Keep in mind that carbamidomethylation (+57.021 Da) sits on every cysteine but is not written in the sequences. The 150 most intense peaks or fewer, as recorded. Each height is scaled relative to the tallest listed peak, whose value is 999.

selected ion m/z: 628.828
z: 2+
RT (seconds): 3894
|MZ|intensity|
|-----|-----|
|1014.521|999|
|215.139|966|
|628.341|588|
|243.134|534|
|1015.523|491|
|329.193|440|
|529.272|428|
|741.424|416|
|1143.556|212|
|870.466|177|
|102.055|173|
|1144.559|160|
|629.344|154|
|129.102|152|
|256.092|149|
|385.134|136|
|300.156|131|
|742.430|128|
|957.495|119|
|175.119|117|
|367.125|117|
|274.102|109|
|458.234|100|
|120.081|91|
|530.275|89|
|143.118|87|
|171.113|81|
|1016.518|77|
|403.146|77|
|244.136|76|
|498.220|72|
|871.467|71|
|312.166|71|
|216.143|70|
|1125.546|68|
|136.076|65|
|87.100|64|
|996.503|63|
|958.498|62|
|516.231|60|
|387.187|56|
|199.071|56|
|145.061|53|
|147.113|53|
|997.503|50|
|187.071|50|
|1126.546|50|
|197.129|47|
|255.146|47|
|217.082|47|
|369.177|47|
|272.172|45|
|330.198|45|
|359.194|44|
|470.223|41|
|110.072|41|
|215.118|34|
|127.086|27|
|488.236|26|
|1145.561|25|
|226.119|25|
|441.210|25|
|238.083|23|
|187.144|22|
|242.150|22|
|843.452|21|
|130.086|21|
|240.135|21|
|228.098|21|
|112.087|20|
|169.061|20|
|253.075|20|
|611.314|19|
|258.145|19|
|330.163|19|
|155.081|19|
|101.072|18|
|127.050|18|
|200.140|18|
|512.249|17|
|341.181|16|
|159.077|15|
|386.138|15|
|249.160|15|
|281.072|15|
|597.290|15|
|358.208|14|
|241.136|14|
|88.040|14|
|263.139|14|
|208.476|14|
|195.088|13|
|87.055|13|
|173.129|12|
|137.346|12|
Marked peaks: 1014.521 is y10+; 215.139 is a2+; 243.134 is b2+; 1015.523 is y10+ isotope; 329.193 is y3+; 529.272 is y5+; 741.424 is y7+; 1143.556 is y11+; 870.466 is y8+; 102.055 is Imm-E; 1144.559 is y11+ isotope; 256.092 is int(EGS-H2O); 300.156 is b3+; 742.430 is y7+ isotope; 957.495 is y9+; 175.119 is y1+; 274.102 is int(EGS); 458.234 is y4+; 530.275 is y5+ isotope; 143.118 is int(VA-CO); 171.113 is int(VA); 1016.518 is y10+ 2nd isotope; 403.146 is int(EGSE); 244.136 is b2+ isotope; 498.220 is b5-H2O+; 871.467 is y8+ isotope; 312.166 is y3-NH3+; 216.143 is a2+ isotope; 1125.546 is y11-H2O+; 996.503 is y10-H2O+; 958.498 is y9+ isotope; 516.231 is b5+; 387.187 is b4+; 199.071 is int(SE-H2O); 145.061 is int(GS); 997.503 is y10-H2O+ isotope; 187.071 is int(EG); 1126.546 is y11-H2O+ isotope; 255.146 is y2-NH3+; 217.082 is int(SE); 369.177 is b4-H2O+; 272.172 is y2+; 330.198 is y3+ isotope; 359.194 is a4+; 127.086 is int(GP-CO); 488.236 is a5+; 1145.561 is y11+ 2nd isotope; 441.210 is y4-NH3+; 112.087 is Imm-R-NH3; 169.061 is int(EG-H2O); 330.163 is int(SEI); 155.081 is int(GP); 127.050 is int(GS-H2O); 512.249 is y5-NH3+; 159.077 is int(EG-CO)
Rank 1: IEGSEIVAEGPR - secure, 99%
Modifications: none | Elemental formula: C53H89N15O20 | Theoretical neutral mass: 1255.6408 Da | Matched intensity: 79% | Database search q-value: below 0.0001 | Measured neutral mass: 1255.641 Da

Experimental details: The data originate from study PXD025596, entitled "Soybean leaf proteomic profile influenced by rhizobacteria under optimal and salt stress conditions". The biological source of the sample is Glycine max. Conditions of this sample: material: leaf; setting: growth chamber, vermiculite; time: 28 days after planting. Proteins were cut into peptides with trypsin. MS instrument: Q Exactive HF.